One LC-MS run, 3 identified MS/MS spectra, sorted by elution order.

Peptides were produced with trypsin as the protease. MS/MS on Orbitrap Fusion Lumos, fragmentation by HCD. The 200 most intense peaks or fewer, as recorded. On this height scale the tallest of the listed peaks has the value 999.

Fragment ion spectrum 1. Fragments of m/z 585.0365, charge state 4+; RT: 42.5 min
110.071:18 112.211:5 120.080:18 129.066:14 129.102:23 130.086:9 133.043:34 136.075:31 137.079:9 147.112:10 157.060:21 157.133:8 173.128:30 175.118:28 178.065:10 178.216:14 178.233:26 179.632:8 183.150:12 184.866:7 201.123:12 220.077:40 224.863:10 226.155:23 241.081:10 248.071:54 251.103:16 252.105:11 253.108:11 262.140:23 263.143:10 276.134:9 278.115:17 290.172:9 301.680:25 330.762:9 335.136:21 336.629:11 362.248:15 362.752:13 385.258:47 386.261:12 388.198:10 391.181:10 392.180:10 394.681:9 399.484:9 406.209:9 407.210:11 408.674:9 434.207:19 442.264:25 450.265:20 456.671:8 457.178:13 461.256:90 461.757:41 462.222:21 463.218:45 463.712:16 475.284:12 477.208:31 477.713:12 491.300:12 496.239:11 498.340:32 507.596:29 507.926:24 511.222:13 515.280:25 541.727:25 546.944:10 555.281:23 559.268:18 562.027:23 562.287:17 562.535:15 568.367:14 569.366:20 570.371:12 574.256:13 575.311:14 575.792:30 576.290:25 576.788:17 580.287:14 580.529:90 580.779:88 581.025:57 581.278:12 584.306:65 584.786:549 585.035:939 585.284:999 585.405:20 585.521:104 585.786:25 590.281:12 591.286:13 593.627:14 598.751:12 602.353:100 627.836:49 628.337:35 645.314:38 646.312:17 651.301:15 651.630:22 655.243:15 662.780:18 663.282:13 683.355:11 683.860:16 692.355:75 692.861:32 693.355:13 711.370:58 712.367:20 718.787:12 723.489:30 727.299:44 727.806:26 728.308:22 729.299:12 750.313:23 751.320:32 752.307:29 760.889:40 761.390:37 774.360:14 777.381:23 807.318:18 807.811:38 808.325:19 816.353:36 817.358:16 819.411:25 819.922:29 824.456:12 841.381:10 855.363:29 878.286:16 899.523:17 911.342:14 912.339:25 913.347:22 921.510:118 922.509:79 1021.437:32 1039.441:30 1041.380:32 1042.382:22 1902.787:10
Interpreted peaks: 175.12 y1+ +R, 385.26 y3+ +PL, 498.34 y4+ +L, 723.49 y6+ +PK, 362.25 y6++, 442.26 y7++ +C[Carbamidomethyl], 627.84 y10++ +NQE, 692.36 y11++ +E, 760.89 y12++ +H, 507.60 y12+++, 559.27 b4+, 816.35 b6+ +PC[Carbamidomethyl], 408.67 b6++, 477.21 b7++ +H, 541.73 b8++ +E, 598.75 b9++ +N, 662.78 b10++ +Q, 727.30 b11++ +E, 807.32 b12++ +C[Carbamidomethyl], 651.30 b15+++ +PKL, 683.36 y11-H2O++, 718.79 b11-NH3++, 133.04 a1+, 580.29 p-H2O++++, 580.53 p-NH3++++, 584.79 p++++, 110.07 Imm-H, 362.75 y6++ 13C, 386.26 y3+ 13C, 477.71 b7++ 13C, 507.93 y12+++ 13C, 580.78 p-NH3++++ 13C, 581.03 p-NH3++++ 13C2, 581.28 p-NH3++++ 13C3, 585.04 p++++ 13C, 585.28 p++++ 13C2, 628.34 y10++ 13C, 651.63 b15+++ 13C, 663.28 b10++ 13C, 683.86 y11-H2O++ 13C, 692.86 y11++ 13C, 727.81 b11++ 13C, 728.31 b11++ 13C2, 761.39 y12++ 13C, 817.36 b6+ 13C
ID: C[Carbamidomethyl]ERLPC[Carbamidomethyl]HENQEC[Carbamidomethyl]PKLPLR isolated at M+1
Certainty: 99%
Elemental formula: C96H158N32O30S3 | Intensity explained: 60% | Bond coverage: 11 of 17 | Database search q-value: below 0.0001

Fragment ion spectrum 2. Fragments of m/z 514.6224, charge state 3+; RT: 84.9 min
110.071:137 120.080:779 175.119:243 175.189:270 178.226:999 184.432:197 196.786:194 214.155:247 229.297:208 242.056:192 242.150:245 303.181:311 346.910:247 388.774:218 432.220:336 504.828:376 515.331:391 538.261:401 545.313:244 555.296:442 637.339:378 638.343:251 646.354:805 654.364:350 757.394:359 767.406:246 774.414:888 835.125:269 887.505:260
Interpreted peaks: 175.12 y1+ +R, 303.18 y2+ +Q, 432.22 y3+ +E, 545.31 y4+ +L, 646.35 y5+ +T, 774.41 y6+ +Q, 887.51 y7+ +L, 555.30 b5+, 654.36 b6+ +V, 757.39 y6-NH3+, 538.26 b5-NH3+, 637.34 b6-NH3+, 214.16 internal-LQ-CO, 242.15 internal-LQ, 638.34 b6-NH3+ 13C
ID: QGLQQVLQTLEQR isolated at M+1
Certainty: 99%
Elemental formula: C65H113N21O22 | Intensity explained: 55% | Bond coverage: 8 of 12 | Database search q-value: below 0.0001

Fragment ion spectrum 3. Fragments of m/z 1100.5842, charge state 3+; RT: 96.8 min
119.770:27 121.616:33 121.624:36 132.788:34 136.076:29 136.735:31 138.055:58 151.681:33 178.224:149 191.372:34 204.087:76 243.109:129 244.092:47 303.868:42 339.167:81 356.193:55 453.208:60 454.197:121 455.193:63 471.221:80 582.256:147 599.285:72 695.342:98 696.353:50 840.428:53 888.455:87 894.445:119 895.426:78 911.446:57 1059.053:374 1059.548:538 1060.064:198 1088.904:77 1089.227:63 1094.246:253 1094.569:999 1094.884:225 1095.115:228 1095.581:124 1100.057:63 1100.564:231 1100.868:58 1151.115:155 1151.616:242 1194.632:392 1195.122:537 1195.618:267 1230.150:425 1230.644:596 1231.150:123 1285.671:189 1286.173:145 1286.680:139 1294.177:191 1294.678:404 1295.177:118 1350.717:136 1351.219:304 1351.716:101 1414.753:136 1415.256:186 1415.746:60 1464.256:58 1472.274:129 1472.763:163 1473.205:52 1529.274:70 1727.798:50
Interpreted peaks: 1414.75 y12+, 1059.05 y18++, 1094.57 y19++ +A, 1151.12 y20++ +L, 1194.63 y21++ +S, 1230.15 y22++ +A, 1294.18 y23++ +Q, 1350.72 y24++ +L, 1472.27 y26++ +DQ, 243.11 b2+ +QN, 356.19 b3+ +L, 471.22 b4+ +D, 599.29 b5+ +Q, 840.43 b7+ +LQ, 1285.67 y23-NH3++, 339.17 b3-NH3+, 453.21 b4-H2O+, 454.20 b4-NH3+, 582.26 b5-NH3+, 695.34 b6-NH3+, 894.45 b8-NH3+, 1094.25 p-H2O+++, 244.09 internal-DQ, 136.08 Imm-Y, 1059.55 y18++ 13C, 1151.62 y20++ 13C, 1230.64 y22++ 13C, 1231.15 y22++ 13C2, 1286.17 y23-NH3++ 13C, 1286.68 y23-NH3++ 13C2, 1294.68 y23++ 13C, 1295.18 y23++ 13C2, 1351.22 y24++ 13C, 1351.72 y24++ 13C2, 1415.75 y12+ 13C, 1472.76 y26++ 13C
ID: QNLDQLQASLAPYAEELQATVNQRVEELK isolated at M+1
Certainty: 90%
Elemental formula: C142H232N40O50 | Intensity explained: 69% | Bond coverage: 11 of 28 | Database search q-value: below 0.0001